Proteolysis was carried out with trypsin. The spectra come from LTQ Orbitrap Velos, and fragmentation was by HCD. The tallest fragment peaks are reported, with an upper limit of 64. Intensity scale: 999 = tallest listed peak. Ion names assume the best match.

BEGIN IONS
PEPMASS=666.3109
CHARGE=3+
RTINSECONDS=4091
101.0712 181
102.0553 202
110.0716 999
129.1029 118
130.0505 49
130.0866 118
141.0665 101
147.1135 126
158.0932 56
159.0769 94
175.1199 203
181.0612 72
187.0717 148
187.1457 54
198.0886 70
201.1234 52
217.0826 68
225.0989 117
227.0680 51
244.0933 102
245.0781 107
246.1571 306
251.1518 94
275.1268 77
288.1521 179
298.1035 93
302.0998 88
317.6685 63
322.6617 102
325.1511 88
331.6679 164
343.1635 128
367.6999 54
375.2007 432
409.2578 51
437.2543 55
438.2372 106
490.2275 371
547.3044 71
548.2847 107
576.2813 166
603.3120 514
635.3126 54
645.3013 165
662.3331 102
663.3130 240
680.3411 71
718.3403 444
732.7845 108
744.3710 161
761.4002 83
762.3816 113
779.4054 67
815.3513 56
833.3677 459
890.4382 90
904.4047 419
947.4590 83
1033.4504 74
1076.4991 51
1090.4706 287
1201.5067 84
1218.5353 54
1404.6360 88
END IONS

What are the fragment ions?
* 175.1199 = y1 +R
* 246.1571 = y2 +A
* 375.2007 = y3 +E
* 490.2275 = y4 +D
* 603.3120 = y5 +L
* 718.3403 = y6 +D
* 833.3677 = y7 +D
* 904.4047 = y8 +A
* 1033.4504 = y9 +E
* 1090.4706 = y10 +G
* 1218.5353 = y11 +Q
* 1404.6360 = y13 +SV
* 244.0933 = b2 +QD
* 343.1635 = b3 +V
* 680.3411 = b6 +LHS
* 779.4054 = b7 +V
* 158.0932 = y1-NH3
* 815.3513 = y7-H2O
* 1201.5067 = y11-NH3
* 227.0680 = b2-NH3
* 325.1511 = b3-H2O
* 438.2372 = b4-H2O
* 576.2813 = b5-NH3
* 288.1521 = b5-H2O²⁺
* 662.3331 = b6-H2O
* 663.3130 = b6-NH3
* 331.6679 = b6-H2O²⁺
* 761.4002 = b7-H2O
* 762.3816 = b7-NH3
* 890.4382 = b8-NH3
* 947.4590 = b9-NH3
* 1076.4991 = b10-NH3
* 101.0712 = a1
* 159.0769 = int(GE-CO)
* 187.0717 = int(GE)
* 217.0826 = int(DE-CO)
* 225.0989 = int(HS)
* 245.0781 = int(DE)
* 251.1518 = int(LH)
* 302.0998 = int(ADD)
* 437.2543 = int(VLHS)
* 102.0553 = immonium E
* 110.0716 = immonium H

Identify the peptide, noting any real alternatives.
QDVLHSVQGEADDLDEAR - secure, 99%